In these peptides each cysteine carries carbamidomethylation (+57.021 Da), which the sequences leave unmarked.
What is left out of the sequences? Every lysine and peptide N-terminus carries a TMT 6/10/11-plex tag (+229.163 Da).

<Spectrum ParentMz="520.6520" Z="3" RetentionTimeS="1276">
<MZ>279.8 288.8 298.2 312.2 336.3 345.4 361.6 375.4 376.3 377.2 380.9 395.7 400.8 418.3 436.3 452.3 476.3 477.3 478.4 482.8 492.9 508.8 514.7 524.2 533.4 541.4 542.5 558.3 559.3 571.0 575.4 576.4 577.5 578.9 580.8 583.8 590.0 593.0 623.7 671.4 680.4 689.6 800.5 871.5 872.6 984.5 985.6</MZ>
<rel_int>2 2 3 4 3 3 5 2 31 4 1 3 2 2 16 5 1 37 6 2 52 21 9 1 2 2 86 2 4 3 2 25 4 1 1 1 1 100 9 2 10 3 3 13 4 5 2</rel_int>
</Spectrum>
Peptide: PSSEGLAIVTK, probability 99%
Modifications: only the fixed ones; Molecular formula: C64[13C]8H124N14[15N]2O21; Share of listed intensity explained: 83%; Source protein: RNA-binding protein RO60 (RO60, P10155); Protein positions: 190-200; Species: Homo sapiens; Stretches of unproven order: P1-L6
Fragment annotation: 376.3 (y1); 477.3 (y2); 576.4 (y3); 689.6 (y4); 345.4 (y4(2+)); 800.5 (b6); 400.8 (b6(2+)); 871.5 (b7); 436.3 (b7(2+)); 984.5 (b8); 492.9 (b8(2+)); 542.5 (b9(2+)); 593.0 (b10(2+)); 558.3 (y3-18); 559.3 (y3-17); 671.4 (y4-18); 514.7 (precursor-18(3+)); 377.2 (y1+i); 478.4 (y2+i); 577.5 (y3+i); 872.6 (b7+i); 985.6 (b8+i)

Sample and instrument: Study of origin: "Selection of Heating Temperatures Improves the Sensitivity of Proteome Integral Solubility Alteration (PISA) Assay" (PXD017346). The biological material was derived from Homo sapiens. Sample details: material: cell line lysate. Digested with trypsin. MS instrument: Orbitrap Fusion | fragmentation: CID. The fragment scans are low resolution (about ±0.5 m/z).